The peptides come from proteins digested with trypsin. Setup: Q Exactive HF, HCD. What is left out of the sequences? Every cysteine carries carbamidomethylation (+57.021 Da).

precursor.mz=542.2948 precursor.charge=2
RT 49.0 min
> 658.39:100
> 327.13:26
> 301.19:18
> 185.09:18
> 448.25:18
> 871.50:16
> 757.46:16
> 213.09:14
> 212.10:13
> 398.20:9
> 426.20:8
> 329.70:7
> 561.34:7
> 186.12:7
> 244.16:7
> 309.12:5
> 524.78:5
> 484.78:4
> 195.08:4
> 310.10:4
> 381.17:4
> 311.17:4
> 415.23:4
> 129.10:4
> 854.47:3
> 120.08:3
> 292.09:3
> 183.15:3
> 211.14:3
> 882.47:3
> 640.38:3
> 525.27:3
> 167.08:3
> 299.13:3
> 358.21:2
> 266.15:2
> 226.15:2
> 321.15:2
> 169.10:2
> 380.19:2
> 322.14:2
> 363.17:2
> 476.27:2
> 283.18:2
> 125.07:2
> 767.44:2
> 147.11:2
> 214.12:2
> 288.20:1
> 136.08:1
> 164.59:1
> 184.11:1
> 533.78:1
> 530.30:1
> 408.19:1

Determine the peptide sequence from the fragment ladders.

Precursor (2+) at m/z 542.2948: neutral mass 1082.575 Da.

y-ion series, C-terminus onward, starting at 19.018 (water plus a proton):
y1 147.11: +128.09 = K
y2 244.16: +97.05 = P
y3 301.19: +57.03 = G
y4 448.25: +147.06 = F
y5 561.34: +113.09 = L/I
y6 658.39: +97.05 = P
y7 757.46: +99.07 = V
y8 871.50: +114.04 = N
Intact peptide (MH+) less the final y ion: 212.08 = a gap, perhaps D + P

b series, read from the N-terminus, beginning at a proton (1.007):
b2 213.09: +212.08 = a gap, perhaps D + P
b3 327.13: +114.04 = N
b4 426.20: +99.07 = V

What the steps support is [gap 212.08]NVPLFGPK; they leave the rest open. Mass does not tell L from I, so L stands for either.

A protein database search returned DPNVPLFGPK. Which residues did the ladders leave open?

Gap 212.08 -> DP (212.080)
Its calculated mass is 1082.576 Da, and the precursor gives 1082.575.

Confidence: firm
Assignments: Imm-F at 120.08, y1-18 at 129.10, y1 at 147.11, int PL-28 at 183.15, int PN-28 at 184.11, a2 at 185.09, int NV-28 at 186.12, b2-18 at 195.08, int PL at 211.14, int PN at 212.10, b2 at 213.09, int NV at 214.12, y2-18 at 226.15, y2 at 244.16, y3-18 at 283.18, a3 at 299.13, y3 at 301.19, b3-18 at 309.12, b3-17 at 310.10, int PNV at 311.17, b3 at 327.13, y6^2 at 329.70, int PLF at 358.21, a4 at 398.20, b4-18 at 408.19, int PLFG at 415.23, b4 at 426.20, y4 at 448.25, y9-17^2 at 476.27, y9^2 at 484.78, precursor-17^2 at 533.78, y5 at 561.34, y6 at 658.39, y7 at 757.46, y8-17 at 854.47, y8 at 871.50